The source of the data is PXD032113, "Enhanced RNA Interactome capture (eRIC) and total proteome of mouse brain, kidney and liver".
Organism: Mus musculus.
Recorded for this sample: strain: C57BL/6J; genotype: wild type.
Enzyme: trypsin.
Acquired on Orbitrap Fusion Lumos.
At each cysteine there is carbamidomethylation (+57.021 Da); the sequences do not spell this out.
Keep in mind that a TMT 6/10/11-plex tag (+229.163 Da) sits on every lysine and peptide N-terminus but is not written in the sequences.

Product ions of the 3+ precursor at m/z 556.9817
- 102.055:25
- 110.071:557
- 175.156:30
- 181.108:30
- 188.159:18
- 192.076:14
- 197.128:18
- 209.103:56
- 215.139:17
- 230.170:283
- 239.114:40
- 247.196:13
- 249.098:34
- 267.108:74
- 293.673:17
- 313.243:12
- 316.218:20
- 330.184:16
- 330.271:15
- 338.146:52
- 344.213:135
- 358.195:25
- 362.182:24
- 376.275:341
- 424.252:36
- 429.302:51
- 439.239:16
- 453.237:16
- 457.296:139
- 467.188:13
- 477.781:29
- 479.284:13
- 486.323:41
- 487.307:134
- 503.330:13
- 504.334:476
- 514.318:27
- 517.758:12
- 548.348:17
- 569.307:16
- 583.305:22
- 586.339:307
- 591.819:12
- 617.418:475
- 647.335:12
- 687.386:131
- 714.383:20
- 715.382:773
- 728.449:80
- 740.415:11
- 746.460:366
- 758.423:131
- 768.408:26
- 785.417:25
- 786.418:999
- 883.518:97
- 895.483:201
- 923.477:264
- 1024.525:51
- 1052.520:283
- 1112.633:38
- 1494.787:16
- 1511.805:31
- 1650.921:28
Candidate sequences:
1. NIEEAHEIQK (firm)
Calculated mass: 1667.9248 Da
Precursor mass error: -0.9 ppm
Share of listed intensity explained: 93%
Cleavages seen: 9 of 9
Protein: Nesprin-2 (Syne2, Q6ZWQ0)
Residues: 3702-3711
Marked peaks: 102.055 Imm-E, 110.071 Imm-H, 181.108 int AH-CO, 209.103 int AH, 230.170 cleaved tag, 239.114 int HE-CO, 249.098 int HE-H2O, 267.108 int HE, 316.218 a1, 338.146 int EAH, 344.213 b1, 376.275 y1, 429.302 a2, 453.237 b6-H2O++, 457.296 b2, 467.188 int EEAH, 477.781 y6++, 486.323 y2-H2O, 487.307 y2-NH3, 504.334 y2, 517.758 b7-H2O++, 569.307 b3-NH3, 583.305 b8++, 586.339 b3, 617.418 y3, 647.335 b9++, 687.386 a4, 715.382 b4, 728.449 y4-H2O, 746.460 y4, 758.423 a5, 768.408 b5-H2O, 786.418 b5, 883.518 y5, 895.483 a6, 923.477 b6, 1024.525 a7, 1052.520 b7